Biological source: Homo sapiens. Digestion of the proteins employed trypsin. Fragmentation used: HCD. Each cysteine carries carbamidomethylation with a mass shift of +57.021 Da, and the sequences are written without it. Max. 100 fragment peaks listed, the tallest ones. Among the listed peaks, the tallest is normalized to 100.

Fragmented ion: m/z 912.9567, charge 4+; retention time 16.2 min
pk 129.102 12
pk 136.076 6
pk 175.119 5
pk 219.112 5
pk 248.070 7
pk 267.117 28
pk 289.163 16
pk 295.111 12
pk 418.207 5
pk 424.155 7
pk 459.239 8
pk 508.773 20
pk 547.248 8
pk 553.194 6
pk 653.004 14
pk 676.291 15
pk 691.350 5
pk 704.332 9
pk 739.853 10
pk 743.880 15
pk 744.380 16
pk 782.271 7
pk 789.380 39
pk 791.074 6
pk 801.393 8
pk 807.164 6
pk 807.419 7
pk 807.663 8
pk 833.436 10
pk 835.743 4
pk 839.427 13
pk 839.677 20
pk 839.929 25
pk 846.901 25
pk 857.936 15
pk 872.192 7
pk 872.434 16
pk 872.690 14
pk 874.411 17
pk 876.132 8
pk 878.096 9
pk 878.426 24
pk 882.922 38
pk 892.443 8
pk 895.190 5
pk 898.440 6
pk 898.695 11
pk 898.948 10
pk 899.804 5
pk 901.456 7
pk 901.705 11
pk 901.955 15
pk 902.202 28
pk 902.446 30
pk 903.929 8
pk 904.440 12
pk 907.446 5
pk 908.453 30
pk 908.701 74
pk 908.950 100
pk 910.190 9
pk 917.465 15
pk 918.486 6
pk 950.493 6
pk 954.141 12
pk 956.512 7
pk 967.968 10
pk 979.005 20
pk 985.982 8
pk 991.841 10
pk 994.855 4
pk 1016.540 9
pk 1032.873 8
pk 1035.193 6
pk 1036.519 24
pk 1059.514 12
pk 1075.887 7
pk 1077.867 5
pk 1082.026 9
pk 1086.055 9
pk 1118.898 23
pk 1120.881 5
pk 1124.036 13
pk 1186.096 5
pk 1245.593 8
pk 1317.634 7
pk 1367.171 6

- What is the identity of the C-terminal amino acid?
  R, arginine.

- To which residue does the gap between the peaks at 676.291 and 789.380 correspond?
  The match is leucine or isoleucine (L/I): gap 113.089, residue mass 113.084.

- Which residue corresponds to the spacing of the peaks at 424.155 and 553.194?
  gap=129.039; residue=glutamate (E); residue mass=129.043

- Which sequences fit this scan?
  YMEENDQLKKGAAVDGGKLDVGNAEVKLEEENR
Chance of being right: 0.99

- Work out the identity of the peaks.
  - 175.12: y1
- 289.16: y2
- 418.21: y3
- 547.25: y4
- 676.29: y5
- 789.38: y6
- 917.47: y7
- 459.24: y7(2+)
- 1016.54: y8
- 508.77: y8(2+)
- 743.88: y13(2+)
- 801.39: y14(2+)
- 857.94: y15(2+)
- 950.49: y17(2+)
- 979.01: y18(2+)
- 653.00: y18(3+)
- 1036.52: y19(2+)
- 691.35: y19(3+)
- 1086.06: y20(2+)
- 833.44: y24(3+)
- 876.13: y25(3+)
- 956.51: y27(3+)
- 994.86: y28(3+)
- 1032.87: y29(3+)
- 1075.89: y30(3+)
- 807.16: y30(4+)
- 1118.90: y31(3+)
- 839.43: y31(4+)
- 872.19: y32(4+)
- 295.11: b2
- 424.16: b3
- 553.19: b4
- 782.27: b6
- 704.33: b12(2+)
- 739.85: b13(2+)
- 846.90: b15(2+)
- 903.93: b17(2+)
- 967.97: b18(2+)
- 1082.03: b20(2+)
- 878.43: b25(3+)
- 954.14: b27(3+)
- 991.84: b28(3+)
- 1077.87: b30(3+)
- 1120.88: b31(3+)
- 267.12: a2
- 908.45: precursor-H2O(4+)
- 908.70: precursor-NH3(4+)
- 136.08: imm. Y
- 744.38: y13(2+)+i
- 807.42: y30(4+)+i
- 807.66: y30(4+)+2i
- 839.68: y31(4+)+i
- 839.93: y31(4+)+2i
- 908.95: precursor-NH3(4+)+i